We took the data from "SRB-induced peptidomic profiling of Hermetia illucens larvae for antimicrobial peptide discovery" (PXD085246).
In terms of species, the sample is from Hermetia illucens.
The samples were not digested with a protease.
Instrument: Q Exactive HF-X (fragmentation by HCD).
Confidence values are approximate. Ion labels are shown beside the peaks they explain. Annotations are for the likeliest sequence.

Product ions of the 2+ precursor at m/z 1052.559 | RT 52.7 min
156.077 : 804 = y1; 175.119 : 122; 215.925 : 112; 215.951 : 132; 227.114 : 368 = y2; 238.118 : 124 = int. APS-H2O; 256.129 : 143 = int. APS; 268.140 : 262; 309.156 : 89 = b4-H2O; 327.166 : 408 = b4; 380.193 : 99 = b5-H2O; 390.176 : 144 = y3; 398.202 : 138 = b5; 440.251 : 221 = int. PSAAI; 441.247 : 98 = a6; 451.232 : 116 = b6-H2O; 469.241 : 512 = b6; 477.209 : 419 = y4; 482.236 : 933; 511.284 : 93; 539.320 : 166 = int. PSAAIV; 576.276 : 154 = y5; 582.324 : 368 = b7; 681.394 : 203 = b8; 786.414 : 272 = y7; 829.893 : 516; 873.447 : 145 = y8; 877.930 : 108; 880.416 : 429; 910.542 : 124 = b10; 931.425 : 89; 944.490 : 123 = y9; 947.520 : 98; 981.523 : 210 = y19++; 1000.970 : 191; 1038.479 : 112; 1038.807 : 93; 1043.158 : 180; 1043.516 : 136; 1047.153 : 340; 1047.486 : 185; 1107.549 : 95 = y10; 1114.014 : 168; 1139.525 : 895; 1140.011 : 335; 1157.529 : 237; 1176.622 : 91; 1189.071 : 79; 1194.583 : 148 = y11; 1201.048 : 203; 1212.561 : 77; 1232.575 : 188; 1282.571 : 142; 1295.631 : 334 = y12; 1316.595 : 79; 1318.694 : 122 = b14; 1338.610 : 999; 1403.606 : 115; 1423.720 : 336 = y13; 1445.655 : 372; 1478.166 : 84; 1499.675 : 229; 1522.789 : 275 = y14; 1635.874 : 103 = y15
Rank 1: AAPSAAIVKTSYASPIVSYAH (99%)
Modifications: none
Elemental formula: C96H150N24O29
Intensity explained: 45%
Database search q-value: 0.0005
Protein match: Cuticle protein (HERILL_LOCUS7061, A0A7R8YVU3)
Location: 202-222
Organism: Hermetia illucens
Observed mass: 2103.103 Da
Order not fixed by the main ion series: P3-S4, P15-I16